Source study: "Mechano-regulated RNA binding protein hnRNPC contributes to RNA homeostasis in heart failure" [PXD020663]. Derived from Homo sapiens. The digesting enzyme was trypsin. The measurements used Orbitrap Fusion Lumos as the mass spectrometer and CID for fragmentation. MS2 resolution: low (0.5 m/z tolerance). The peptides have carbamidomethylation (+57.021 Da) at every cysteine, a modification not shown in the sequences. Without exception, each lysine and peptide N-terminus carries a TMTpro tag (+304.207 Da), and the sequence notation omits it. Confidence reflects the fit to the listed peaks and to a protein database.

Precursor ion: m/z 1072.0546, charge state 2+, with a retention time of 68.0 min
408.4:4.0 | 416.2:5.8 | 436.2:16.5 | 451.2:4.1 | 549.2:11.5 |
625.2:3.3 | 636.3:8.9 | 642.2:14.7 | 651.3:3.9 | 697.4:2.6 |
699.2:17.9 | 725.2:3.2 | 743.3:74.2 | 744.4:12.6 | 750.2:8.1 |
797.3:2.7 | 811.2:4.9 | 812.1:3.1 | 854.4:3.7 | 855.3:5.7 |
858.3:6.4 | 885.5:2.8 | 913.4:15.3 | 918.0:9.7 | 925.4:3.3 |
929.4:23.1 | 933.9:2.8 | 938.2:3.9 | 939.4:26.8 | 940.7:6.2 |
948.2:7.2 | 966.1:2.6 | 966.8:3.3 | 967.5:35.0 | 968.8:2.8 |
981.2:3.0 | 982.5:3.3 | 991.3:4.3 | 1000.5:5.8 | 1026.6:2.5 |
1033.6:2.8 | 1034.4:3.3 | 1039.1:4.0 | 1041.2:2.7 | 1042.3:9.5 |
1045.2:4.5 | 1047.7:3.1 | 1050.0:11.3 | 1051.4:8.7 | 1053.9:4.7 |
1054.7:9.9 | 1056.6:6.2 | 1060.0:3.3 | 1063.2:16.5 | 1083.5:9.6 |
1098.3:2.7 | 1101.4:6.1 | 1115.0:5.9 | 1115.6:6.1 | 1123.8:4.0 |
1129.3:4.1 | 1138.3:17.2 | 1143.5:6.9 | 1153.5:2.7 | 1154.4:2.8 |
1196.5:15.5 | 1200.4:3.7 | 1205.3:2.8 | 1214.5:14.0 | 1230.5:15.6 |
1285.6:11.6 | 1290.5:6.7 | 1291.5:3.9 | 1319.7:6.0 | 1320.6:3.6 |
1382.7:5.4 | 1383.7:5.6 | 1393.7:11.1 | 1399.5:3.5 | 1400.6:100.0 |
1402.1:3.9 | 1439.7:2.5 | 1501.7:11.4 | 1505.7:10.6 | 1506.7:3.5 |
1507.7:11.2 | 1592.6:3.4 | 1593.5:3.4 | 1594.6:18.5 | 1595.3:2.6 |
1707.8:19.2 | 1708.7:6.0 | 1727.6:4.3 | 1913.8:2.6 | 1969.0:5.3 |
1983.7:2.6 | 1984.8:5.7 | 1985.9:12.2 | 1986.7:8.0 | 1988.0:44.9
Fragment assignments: b10 at 1400.6, y6 at 743.3, y8 at 929.4, y15 at 1707.8, y14 at 1594.6, b1 at 436.2, precursor-H2O^2 at 1063.2, y11 at 1230.5, b8-H2O at 1196.5, b5 at 913.4, y5 at 642.2, b8 at 1214.5, y6 13C at 744.4, b9 at 1285.6, b2 at 549.2, b11 at 1501.7, y13 at 1507.7, y12 at 1393.7, b7-H2O at 1083.5, y9 at 1042.3, b3 at 636.3, b4 at 750.2, y10 at 1143.5, y7 at 858.3, b7 at 1101.4, y15 13C at 1708.7, b6 at 1000.5, y3 at 416.2, b10-H2O at 1382.7, b15 at 1969.0, b13 at 1727.6, y15^2 at 854.4, b6-H2O at 982.5, y5-NH3 at 625.2, a5 at 885.5, y12^2 at 697.4
Leading candidate: MLSNYSTIADTPEIQR - 99%
Theoretical neutral mass: 2142.0952 Da
Bond coverage: 13 of 15
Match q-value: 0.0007
Protein's organism: Homo sapiens